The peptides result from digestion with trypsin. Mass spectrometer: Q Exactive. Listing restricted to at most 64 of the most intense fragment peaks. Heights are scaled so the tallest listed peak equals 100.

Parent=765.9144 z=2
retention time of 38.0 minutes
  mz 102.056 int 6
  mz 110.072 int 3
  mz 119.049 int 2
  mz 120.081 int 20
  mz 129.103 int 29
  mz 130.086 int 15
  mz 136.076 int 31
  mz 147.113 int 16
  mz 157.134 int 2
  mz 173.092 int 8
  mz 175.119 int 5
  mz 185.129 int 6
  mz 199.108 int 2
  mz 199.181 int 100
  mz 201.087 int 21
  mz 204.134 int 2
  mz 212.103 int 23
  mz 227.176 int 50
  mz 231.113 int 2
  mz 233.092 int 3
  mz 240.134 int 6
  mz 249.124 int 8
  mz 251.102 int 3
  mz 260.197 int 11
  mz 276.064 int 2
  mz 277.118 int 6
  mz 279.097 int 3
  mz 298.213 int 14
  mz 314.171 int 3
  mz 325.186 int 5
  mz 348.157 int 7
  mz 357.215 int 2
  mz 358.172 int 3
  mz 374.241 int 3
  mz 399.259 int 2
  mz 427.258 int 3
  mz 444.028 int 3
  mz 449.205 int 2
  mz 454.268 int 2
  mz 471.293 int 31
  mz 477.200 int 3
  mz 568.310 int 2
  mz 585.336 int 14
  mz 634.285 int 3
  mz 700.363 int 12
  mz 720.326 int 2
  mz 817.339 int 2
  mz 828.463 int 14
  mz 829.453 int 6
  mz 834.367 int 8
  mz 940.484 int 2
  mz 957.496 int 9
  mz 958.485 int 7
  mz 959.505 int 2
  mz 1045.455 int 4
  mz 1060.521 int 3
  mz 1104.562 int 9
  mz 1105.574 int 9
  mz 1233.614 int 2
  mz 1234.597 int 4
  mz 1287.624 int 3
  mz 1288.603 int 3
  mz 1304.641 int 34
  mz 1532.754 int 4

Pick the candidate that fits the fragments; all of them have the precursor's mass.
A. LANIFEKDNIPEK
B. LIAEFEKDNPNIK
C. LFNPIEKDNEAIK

Selected: B, LIAEFEKDNPNIK. How many b and y ions match? 2 for A, 15 for B and 4 for C.

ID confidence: 0.99
Assignments:
mz,ion
147.113,y(1)
260.197,y(2)
374.241,y(3)
471.293,y(4)
585.336,y(5)
700.363,y(6)
828.463,y(7)
957.496,y(8)
1104.562,y(9)
1233.614,y(10)
1304.641,y(11)
227.176,b(2)
298.213,b(3)
427.258,b(4)
1060.521,b(9)
129.103,y(1)-H2O
130.086,y(1)-NH3
357.215,y(3)-NH3
454.268,y(4)-NH3
568.310,y(5)-NH3
940.484,y(8)-NH3
1287.624,y(11)-NH3
199.181,a(2)
399.259,a(4)
157.134,internal-IA-CO
173.092,internal-AE-CO
185.129,internal-IA
201.087,internal-AE
212.103,internal-NP
249.124,internal-EF-CO
277.118,internal-EF
314.171,internal-IAE
325.186,internal-PNI
348.157,internal-AEF
358.172,internal-KDN
477.200,internal-AEFE
102.056,immonium E
120.081,immonium F
1105.574,y(9) M+1